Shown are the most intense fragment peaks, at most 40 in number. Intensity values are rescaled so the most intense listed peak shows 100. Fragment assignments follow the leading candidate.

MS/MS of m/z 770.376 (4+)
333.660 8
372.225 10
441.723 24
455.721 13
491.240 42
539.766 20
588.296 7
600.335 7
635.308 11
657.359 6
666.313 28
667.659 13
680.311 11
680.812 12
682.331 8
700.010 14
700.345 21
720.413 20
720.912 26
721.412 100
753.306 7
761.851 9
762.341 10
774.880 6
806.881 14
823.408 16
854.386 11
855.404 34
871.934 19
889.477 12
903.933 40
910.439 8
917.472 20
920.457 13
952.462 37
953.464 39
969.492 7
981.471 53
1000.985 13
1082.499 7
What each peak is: [(333.660, "b6++"), (455.721, "b8++"), (491.240, "b9++"), (539.766, "b10++"), (588.296, "b11++"), (635.308, "y18+++"), (666.313, "b6"), (667.659, "y19+++"), (682.331, "y6"), (700.010, "y20+++"), (700.345, "y20+++ M+1"), (774.880, "y15-CH4SO++"), (806.881, "y15++"), (823.408, "b24+++"), (854.386, "y8"), (855.404, "y16++"), (871.934, "y17-CH4SO++"), (903.933, "y17++"), (910.439, "b8"), (917.472, "b9-CH4SO"), (920.457, "y18-CH4SO++"), (952.462, "y18++"), (981.471, "b9"), (1000.985, "y19++"), (1082.499, "y10")]
Peptide: M(+15.99)AGRPHPFAPPPPPPPAHQEVGDAM(+15.99)FAAR - fairly high
Chemical formula: C138H204N40O37S2
Cleavages seen: 12 of 28
Protein: PB1 domain-containing protein (Esi_0043_0114, D8LN68)
Residues: 321-349
Protein's organism: Ectocarpus siliculosus
Residues whose order the peaks leave open: M1-H6, P7-F8, P15-Q19, E20-V21, G22-D23, M25-R29

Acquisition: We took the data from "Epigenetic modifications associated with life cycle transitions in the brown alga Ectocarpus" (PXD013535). Origin (species): Ectocarpus siliculosus. Peptides were produced with trypsin as the protease. These are HCD spectra acquired on Q Exactive HF-X.